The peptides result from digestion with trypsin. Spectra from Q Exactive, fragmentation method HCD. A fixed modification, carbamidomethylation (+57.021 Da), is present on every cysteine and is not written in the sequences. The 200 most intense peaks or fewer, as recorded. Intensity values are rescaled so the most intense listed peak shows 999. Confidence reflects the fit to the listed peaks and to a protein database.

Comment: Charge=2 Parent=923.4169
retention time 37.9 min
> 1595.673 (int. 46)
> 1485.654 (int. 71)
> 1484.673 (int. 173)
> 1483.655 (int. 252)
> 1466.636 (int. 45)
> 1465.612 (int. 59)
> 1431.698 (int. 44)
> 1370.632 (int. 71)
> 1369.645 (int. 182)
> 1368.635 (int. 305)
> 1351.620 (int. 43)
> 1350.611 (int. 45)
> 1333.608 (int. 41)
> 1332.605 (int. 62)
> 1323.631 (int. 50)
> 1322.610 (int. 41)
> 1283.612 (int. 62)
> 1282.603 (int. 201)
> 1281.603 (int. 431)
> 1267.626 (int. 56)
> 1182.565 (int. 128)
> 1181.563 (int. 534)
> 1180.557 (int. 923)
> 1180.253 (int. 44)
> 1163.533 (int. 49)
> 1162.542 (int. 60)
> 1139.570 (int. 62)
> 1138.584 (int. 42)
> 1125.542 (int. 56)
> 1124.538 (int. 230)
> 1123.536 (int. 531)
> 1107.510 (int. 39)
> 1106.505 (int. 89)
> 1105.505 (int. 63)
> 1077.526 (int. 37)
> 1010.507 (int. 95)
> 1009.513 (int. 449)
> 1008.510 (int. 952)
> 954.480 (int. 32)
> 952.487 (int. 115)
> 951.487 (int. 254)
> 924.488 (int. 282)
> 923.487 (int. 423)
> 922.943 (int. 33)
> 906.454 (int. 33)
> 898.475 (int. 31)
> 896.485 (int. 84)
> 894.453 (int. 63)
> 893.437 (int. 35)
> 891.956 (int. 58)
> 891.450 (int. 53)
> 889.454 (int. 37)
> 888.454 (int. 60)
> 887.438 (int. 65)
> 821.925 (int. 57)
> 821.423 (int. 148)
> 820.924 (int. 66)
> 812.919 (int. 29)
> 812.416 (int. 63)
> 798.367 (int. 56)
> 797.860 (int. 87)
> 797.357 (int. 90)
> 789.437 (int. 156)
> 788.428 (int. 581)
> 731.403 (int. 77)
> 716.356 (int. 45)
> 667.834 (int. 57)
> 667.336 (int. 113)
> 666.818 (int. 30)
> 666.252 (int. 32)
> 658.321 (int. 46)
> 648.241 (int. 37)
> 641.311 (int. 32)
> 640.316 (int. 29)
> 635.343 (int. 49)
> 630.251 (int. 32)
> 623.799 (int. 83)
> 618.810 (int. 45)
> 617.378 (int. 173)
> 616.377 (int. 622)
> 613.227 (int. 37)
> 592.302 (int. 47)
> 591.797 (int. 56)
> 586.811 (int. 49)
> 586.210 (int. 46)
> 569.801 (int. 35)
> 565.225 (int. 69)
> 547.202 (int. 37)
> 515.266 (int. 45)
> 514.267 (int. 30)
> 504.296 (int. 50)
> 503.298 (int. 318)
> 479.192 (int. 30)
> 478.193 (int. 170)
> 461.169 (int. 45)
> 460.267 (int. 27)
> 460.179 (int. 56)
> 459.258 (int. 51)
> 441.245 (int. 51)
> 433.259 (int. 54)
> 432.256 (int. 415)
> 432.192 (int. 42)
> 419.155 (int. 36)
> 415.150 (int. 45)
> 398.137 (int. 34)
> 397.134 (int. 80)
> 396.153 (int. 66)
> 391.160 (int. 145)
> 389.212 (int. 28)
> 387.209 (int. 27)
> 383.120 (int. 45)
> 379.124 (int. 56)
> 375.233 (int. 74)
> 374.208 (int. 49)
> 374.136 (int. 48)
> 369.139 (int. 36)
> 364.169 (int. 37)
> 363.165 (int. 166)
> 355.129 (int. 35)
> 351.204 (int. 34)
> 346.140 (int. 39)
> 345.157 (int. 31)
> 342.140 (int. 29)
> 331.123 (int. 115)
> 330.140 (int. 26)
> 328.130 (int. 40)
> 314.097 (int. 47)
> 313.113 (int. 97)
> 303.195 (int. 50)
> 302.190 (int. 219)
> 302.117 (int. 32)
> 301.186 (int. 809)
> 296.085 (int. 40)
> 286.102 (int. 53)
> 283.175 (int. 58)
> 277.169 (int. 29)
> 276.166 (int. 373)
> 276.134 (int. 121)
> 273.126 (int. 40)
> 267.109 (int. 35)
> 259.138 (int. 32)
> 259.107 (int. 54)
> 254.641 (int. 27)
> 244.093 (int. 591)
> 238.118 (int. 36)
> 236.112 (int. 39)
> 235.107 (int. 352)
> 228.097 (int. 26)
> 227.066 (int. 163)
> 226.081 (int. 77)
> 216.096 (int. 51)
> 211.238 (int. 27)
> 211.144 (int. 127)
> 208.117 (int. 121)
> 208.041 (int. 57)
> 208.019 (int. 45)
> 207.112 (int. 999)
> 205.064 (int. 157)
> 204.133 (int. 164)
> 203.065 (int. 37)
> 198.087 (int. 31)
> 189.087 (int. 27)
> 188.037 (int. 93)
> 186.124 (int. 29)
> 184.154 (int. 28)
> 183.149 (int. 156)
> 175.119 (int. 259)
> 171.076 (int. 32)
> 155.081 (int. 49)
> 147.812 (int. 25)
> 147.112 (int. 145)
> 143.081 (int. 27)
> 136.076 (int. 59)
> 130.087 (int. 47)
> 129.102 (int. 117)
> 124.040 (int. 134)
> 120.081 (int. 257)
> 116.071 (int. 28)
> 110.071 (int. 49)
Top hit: SFQDSTGN[Deamidated]GYGDLAGVTR (99%)
Modified residues: deamidation on N8
Molecular formula: C77H116N22O31
Calculated mass: 1844.8177 Da
Precursor error: +0.8 ppm
Explained intensity: 62%
Backbone bonds with an ion: 16 of 17
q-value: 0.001
Residues whose order the peaks leave open: S1-F2
What each peak is: 175.119 (y_1), 276.166 (y_2), 375.233 (y_3), 432.256 (y_4), 503.298 (y_5), 616.377 (y_6), 731.403 (y_7), 788.428 (y_8), 951.487 (y_9), 1008.510 (y_10), 1123.536 (y_11), 1180.557 (y_12), 1281.603 (y_13), 641.311 (y_13(2+)), 1368.635 (y_14), 1483.655 (y_15), 235.107 (b_2), 363.165 (b_3), 478.193 (b_4), 565.225 (b_5), 259.138 (y_2-NH3), 1106.505 (y_11-NH3), 1162.542 (y_12-H2O), 1466.636 (y_15-NH3), 797.357 (y_16-H2O(2+)), 345.157 (b_3-H2O), 346.140 (b_3-NH3), 460.179 (b_4-H2O), 461.169 (b_4-NH3), 207.112 (a_2), 171.076 (int ST-H2O), 189.087 (int ST), 203.065 (int DS), 216.096 (int QD-CO), 244.093 (int QD), 276.134 (int FQ), 313.113 (int QDS-H2O), 331.123 (int QDS), 391.160 (int FQD), 120.081 (immonium F), 136.076 (immonium Y), 208.117 (a_2+i), 236.112 (b_2+i), 277.169 (y_2+i), 364.169 (b_3+i), 433.259 (y_4+i), 479.192 (b_4+i), 504.296 (y_5+i), 617.378 (y_6+i), 789.437 (y_8+i), 797.860 (y_16-H2O(2+)+i), 798.367 (y_16-H2O(2+)+2i), 952.487 (y_9+i), 1009.513 (y_10+i), 1107.510 (y_11-NH3+i), 1124.538 (y_11+i), 1125.542 (y_11+2i), 1181.563 (y_12+i), 1182.565 (y_12+2i), 1282.603 (y_13+i), 1283.612 (y_13+2i), 1369.645 (y_14+i)